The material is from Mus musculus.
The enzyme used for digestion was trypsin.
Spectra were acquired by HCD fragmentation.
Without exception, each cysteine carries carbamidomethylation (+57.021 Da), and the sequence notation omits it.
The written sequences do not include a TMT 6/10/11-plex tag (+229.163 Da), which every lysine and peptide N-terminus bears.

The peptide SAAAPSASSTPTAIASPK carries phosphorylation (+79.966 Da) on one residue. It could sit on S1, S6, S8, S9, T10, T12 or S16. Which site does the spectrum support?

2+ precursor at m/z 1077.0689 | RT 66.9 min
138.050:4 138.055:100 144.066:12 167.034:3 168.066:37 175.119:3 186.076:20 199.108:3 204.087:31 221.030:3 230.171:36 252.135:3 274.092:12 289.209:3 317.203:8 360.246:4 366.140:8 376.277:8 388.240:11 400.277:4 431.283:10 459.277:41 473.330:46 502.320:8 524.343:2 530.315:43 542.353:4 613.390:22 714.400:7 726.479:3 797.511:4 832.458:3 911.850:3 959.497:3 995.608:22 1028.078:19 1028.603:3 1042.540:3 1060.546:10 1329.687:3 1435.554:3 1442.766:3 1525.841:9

Evidence: b13 at 1329.687 and b14 at 1442.766. Fits S16. Does not fit T12. b10 at 1060.546, b13 at 1329.687 and b14 at 1442.766 will fit S16 but will not fit T10. The site that agrees with b10 at 1060.546, b13 at 1329.687 and b14 at 1442.766 is S16 and not S9. It is on S16, making the peptide SAAAPSASSTPTAIAS(+79.97)PK.

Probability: 99%
Marked peaks:
y2 473.330
b4 530.315
b3 459.277
tag ion 230.171
y4-H3PO4 613.390
y8-H3PO4 995.608
p-H3PO4 2+ 1028.078
b2 388.240
b10 1060.546
a3 431.283
y14-H3PO4 1525.841
a4 502.320
b1 317.203
y1 376.277
b6 714.400
a2 360.246
y6-H3PO4 797.511
y3-H3PO4 542.353
b13 1329.687
a1 289.209
b14 1442.766
y5-H3PO4 726.479
b9 959.497
b10-H2O 1042.540
internal TP 199.108